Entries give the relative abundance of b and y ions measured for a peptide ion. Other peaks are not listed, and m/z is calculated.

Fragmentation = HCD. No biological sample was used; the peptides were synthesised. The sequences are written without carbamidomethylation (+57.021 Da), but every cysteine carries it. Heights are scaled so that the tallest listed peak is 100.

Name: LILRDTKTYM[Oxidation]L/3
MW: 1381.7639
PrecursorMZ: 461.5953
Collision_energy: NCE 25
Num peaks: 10
132.102 9 y(1)
227.175 14 b(2)
279.137 4 y(2)
522.263 6 y(8)++
552.824 4 b(9)++
578.805 100 y(9)++
611.388 12 b(5)
626.342 14 b(10)++
635.347 61 y(10)++
712.435 1 b(6)

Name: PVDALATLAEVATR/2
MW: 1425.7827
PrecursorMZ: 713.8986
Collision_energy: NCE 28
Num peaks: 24
175.119 4 y(1)
197.128 34 b(2)
276.167 6 y(2)
312.155 57 b(3)
347.204 11 y(3)
383.193 87 b(4)
446.272 12 y(4)
496.277 47 b(5)
567.314 35 b(6)
575.315 19 y(5)
646.352 52 y(6)
668.361 11 b(7)
759.436 32 y(7)
781.445 6 b(8)
852.483 4 b(9)
860.484 70 y(8)
931.521 100 y(9)
981.525 3 b(10)
1044.605 30 y(10)
1080.594 2 b(11)
1115.642 14 y(11)
1151.631 1 b(12)
1230.669 50 y(12)
1329.737 6 y(13)

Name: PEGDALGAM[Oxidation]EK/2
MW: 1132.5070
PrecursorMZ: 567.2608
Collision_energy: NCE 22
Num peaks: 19
147.113 6 y(1)
227.103 70 b(2)
276.155 4 y(2)
284.124 10 b(3)
399.151 33 b(4)
423.191 6 y(3)
470.188 16 b(5)
494.228 5 y(4)
518.734 3 y(10)++
551.249 56 y(5)
583.272 29 b(6)
664.333 23 y(6)
711.331 4 b(8)
735.371 28 y(7)
850.398 8 y(8)
858.366 3 b(9)
907.419 100 y(9)
987.409 4 b(10)
1036.462 30 y(10)

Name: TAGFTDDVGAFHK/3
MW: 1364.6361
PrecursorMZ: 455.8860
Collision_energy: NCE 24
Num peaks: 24
147.113 6 y(1)
173.092 55 b(2)
230.114 7 b(3)
251.642 1 y(4)++
280.153 8 y(5)++
284.172 10 y(2)
329.687 10 y(6)++
377.182 4 b(4)
387.201 4 y(7)++
431.240 8 y(3)
444.714 4 y(8)++
478.230 1 b(5)
495.238 38 y(9)++
502.277 6 y(4)
559.299 58 y(5)
568.772 15 y(10)++
593.257 3 b(6)
597.283 100 y(11)++
632.801 22 y(12)++
658.367 12 y(6)
708.284 13 b(7)
773.394 9 y(7)
888.421 13 y(8)
989.469 16 y(9)

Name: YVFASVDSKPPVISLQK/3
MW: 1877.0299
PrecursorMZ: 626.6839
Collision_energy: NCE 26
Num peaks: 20
147.113 2 y(1)
263.139 28 b(2)
275.171 1 y(2)
410.207 7 b(3)
441.276 10 y(8)++
475.287 3 y(4)
481.245 2 b(4)
548.840 3 y(10)++
588.372 2 y(5)
606.353 6 y(11)++
655.888 7 y(12)++
699.404 22 y(13)++
734.922 22 y(14)++
784.493 3 y(7)
808.456 100 y(15)++
857.991 5 y(16)++
881.545 24 y(8)
1009.640 1 y(9)
1096.672 2 y(10)
1211.699 2 y(11)

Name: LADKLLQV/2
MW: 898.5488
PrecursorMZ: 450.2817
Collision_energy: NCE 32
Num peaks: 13
118.086 45 y(1)
185.128 49 b(2)
246.145 17 y(2)
300.155 9 b(3)
358.221 4 y(6)++
359.229 10 y(3)
428.250 81 b(4)
541.334 100 b(5)
600.408 6 y(5)
654.419 34 b(6)
715.435 41 y(6)
782.477 12 b(7)
786.472 47 y(7)

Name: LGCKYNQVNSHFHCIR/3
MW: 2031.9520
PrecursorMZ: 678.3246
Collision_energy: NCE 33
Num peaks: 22
171.113 18 b(2)
175.119 44 y(1)
331.143 39 b(3)
435.214 26 y(6)++
448.234 30 y(3)
478.730 9 y(7)++
535.751 8 y(8)++
585.293 83 y(4)
622.302 26 b(5)
649.315 11 y(10)++
706.336 52 y(11)++
732.361 75 y(5)
787.868 100 y(12)++
793.370 21 b(13)++
851.915 47 y(13)++
864.403 11 b(7)
869.420 34 y(6)
931.930 12 y(14)++
956.452 32 y(7)
960.441 23 y(15)++
1070.495 47 y(8)
1169.563 11 y(9)

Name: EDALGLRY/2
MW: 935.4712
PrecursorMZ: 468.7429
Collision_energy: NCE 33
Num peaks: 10
182.081 22 y(1)
245.077 13 b(2)
311.190 2 y(5)++
316.114 7 b(3)
338.182 7 y(2)
451.266 8 y(3)
508.288 100 y(4)
621.372 24 y(5)
692.409 20 y(6)
807.436 6 y(7)